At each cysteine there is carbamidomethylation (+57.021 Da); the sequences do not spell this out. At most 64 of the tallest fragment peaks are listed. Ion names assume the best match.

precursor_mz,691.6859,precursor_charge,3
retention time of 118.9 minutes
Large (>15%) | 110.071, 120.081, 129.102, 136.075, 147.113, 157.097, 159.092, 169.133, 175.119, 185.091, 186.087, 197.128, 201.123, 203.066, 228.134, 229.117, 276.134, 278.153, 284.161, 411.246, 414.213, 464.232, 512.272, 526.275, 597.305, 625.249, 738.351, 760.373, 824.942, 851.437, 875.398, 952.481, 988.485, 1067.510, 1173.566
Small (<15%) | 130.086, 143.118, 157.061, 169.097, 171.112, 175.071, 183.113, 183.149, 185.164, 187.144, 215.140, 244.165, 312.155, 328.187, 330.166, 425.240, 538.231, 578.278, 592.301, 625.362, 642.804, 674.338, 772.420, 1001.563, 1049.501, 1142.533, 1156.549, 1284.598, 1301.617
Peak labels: y1 +R 175.119, y3 +HV 411.246, y4 +D 526.275, y5 +A 597.305, y6 +Y 760.373, y7 +D 875.398, y8 +L 988.485, y10 +GQ 1173.566, y11 +Q 1301.617, b2 +SP 185.091, b3 +V 284.161, b5 +LD 512.272, b6 +L 625.362, b7 +F 772.420, y10-NH3 1156.549, y10-H2O++ 578.278, y11-NH3 1284.598, y11-NH3++ 642.804, a2 157.097, PV-CO internal 169.133, QG internal 186.087, PV internal 197.128, LD-CO internal 201.123, LD internal 229.117, FQ internal 276.134, VLD internal 328.187, PVLD internal 425.240, H immonium 110.071, F immonium 120.081, Y immonium 136.075
Top candidate: SPVLDLFQGQLDYADHVR (99%)
Chemical formula: C93H141N25O29
Precursor error: +1.5 ppm
Explained intensity: 56%
Backbone bonds with an ion: 13 of 17
Source protein: Thioredoxin domain-containing protein 11 (Txndc11, Q8K2W3)
Residues: 101-118
Taxon: Mus musculus
Precursor neutral mass: 2072.036 Da
Order not fixed by the main ion series: S1-P2, L4-D5, G9-Q10, H16-V17

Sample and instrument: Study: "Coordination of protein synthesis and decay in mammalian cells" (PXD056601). The specimen is from Mus musculus. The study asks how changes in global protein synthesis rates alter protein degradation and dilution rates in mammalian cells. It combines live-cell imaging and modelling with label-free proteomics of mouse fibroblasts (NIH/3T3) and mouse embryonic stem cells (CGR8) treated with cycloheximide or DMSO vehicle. Digestion was done with trypsin. Instrument used: Orbitrap Exploris 480. Fragmentation used: HCD.